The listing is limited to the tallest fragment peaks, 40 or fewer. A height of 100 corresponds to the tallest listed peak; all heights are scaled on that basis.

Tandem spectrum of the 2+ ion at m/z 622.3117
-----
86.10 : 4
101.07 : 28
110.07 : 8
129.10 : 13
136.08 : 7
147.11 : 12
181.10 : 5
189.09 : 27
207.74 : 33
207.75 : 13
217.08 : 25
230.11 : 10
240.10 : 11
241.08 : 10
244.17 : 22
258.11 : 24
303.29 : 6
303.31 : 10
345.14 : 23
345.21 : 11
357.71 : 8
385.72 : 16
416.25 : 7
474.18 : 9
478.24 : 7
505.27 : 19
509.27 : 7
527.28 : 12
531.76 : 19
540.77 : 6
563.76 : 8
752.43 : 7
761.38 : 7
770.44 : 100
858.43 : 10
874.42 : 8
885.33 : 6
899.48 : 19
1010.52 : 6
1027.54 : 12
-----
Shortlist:
- SEQEPSAVATPK, probability 99%
Modified residues: none
Elemental formula: C52H86N14O21
Theoretical neutral mass: 1242.6092 Da
Cleavages seen: 7 of 11
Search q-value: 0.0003
Specificity: one end was not made by the enzyme
Residues the ladder does not order: S1-E2, P5-V8
Annotated peaks:
147.11 → y1
244.17 → y2
345.21 → y3
416.25 → y4
770.44 → y8
385.72 → y8++
899.48 → y9
1027.54 → y10
217.08 → b2
345.14 → b3
474.18 → b4
129.10 → y1-H2O
752.43 → y8-H2O
1010.52 → y10-NH3
505.27 → y10-H2O++
189.09 → a2
230.11 → int. EQ-CO
240.10 → int. EQ-H2O
258.11 → int. EQ
527.28 → int. PSAVAT
101.07 → imm(Q)

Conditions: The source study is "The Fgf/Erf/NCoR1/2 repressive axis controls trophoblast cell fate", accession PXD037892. Species: Mus musculus. The study asks how Fgf/Erk signalling inhibition in mouse trophoblast stem cells turns the repressor Erf into a partner of the NCoR1/2 co-repressor complex to drive differentiation. Flag-tagged Erf or Tbl1x was pulled down from nuclear extracts of PD0325901-treated cells and interactors were identified by mass spectrometry. These two runs are Tbl1x-3xFlag pull-downs after PD treatment. Conditions of this sample: strain: TSGFP trophoblast stem cell line; material: trophoblast stem cells; genotype: Tbl1x-3xFlag overexpression; treatment: PD0325901; dose: 3 µM; extract: anti-FLAG co-immunoprecipitation of nuclear extract, on-bead digest; method: Q Exactive HF. The proteins had been digested by trypsin. Fragmentation | HCD.